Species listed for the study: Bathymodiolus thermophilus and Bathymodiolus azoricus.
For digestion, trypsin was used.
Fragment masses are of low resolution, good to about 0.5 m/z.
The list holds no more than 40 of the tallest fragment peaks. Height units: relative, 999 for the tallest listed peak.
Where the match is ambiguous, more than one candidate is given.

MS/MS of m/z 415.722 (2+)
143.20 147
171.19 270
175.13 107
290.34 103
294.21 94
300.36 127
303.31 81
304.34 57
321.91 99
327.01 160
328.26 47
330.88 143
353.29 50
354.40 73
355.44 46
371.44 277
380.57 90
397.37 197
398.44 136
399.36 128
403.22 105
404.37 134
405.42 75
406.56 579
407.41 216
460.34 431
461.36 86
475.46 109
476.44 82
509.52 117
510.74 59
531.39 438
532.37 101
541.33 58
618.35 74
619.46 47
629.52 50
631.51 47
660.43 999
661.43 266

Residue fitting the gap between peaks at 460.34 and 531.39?
Between the peaks lies a gap of 71.05, matching alanine (A), for which the residue mass is 71.04.

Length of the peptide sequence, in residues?
8 residues.

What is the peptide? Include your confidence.
AVEAGIDR
Match confidence: 99%

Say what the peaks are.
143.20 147 a2
171.19 270 b2
175.13 107 y1
290.34 103 y2
294.21 94 unassigned
300.36 127 b3
303.31 81 unassigned
304.34 57 unassigned
321.91 99 unassigned
327.01 160 unassigned
328.26 47 unassigned
330.88 143 y6(2+)
353.29 50 b4-H2O
354.40 73 unassigned
355.44 46 unassigned
371.44 277 b4 or y7-H2O(2+)
380.57 90 y7(2+)
397.37 197 unassigned
398.44 136 unassigned
399.36 128 unassigned
403.22 105 y3
404.37 134 unassigned
405.42 75 unassigned
406.56 579 precursor-H2O(2+)
407.41 216 unassigned
460.34 431 y4
461.36 86 y4 13C
475.46 109 unassigned
476.44 82 unassigned
509.52 117 unassigned
510.74 59 unassigned
531.39 438 y5
532.37 101 y5 13C
541.33 58 b6
618.35 74 unassigned
619.46 47 unassigned
629.52 50 unassigned
631.51 47 unassigned
660.43 999 y6
661.43 266 y6 13C